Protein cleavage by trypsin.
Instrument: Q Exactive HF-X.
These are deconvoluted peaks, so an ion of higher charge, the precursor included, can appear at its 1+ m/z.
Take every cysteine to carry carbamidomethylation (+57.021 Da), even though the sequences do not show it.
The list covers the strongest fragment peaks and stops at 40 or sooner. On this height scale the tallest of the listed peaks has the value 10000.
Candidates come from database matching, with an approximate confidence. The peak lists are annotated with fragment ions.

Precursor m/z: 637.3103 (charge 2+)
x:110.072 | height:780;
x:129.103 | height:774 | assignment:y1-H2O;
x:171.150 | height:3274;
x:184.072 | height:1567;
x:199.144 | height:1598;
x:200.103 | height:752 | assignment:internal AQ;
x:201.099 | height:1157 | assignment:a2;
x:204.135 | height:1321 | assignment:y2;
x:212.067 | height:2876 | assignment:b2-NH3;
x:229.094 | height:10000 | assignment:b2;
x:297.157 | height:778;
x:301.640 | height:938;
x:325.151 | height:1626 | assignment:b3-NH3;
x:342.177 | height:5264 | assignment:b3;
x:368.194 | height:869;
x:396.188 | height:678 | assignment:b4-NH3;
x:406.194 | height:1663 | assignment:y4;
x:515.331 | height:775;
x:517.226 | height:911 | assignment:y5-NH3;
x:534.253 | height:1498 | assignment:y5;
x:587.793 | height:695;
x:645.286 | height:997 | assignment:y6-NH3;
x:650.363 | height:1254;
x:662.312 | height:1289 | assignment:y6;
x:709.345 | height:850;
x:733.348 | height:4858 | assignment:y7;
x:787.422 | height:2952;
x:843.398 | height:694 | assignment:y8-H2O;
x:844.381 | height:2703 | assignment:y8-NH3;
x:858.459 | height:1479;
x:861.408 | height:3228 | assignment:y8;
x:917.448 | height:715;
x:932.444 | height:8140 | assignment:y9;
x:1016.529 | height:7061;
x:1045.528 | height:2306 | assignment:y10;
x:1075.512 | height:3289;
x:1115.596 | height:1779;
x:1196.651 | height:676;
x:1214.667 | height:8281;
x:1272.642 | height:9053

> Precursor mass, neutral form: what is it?
A neutral mass of 1272.606 Da follows from (m/z − 1.00728) × 2.

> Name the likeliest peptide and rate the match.
NNLAQAQQSDGK [secure]